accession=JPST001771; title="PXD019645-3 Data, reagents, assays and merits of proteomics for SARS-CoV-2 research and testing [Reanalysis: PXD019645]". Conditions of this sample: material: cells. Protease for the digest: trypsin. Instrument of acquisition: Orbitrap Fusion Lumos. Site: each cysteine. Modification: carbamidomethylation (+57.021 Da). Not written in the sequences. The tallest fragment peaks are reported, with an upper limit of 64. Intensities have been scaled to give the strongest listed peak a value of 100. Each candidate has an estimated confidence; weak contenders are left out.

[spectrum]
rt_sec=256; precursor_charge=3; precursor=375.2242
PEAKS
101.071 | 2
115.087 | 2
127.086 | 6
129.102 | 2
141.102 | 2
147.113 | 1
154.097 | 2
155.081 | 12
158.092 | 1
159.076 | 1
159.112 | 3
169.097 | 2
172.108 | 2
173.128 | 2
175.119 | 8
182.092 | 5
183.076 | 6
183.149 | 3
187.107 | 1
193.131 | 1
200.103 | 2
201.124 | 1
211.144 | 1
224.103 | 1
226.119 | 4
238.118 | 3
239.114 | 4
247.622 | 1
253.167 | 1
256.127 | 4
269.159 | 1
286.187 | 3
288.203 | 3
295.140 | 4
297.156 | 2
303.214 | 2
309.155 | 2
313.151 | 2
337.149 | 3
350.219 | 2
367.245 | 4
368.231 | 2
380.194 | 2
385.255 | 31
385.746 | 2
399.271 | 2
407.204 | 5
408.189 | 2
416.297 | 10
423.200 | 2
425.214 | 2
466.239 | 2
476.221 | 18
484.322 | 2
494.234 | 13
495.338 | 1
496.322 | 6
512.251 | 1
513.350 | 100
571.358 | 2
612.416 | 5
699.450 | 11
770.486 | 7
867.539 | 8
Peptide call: no confident match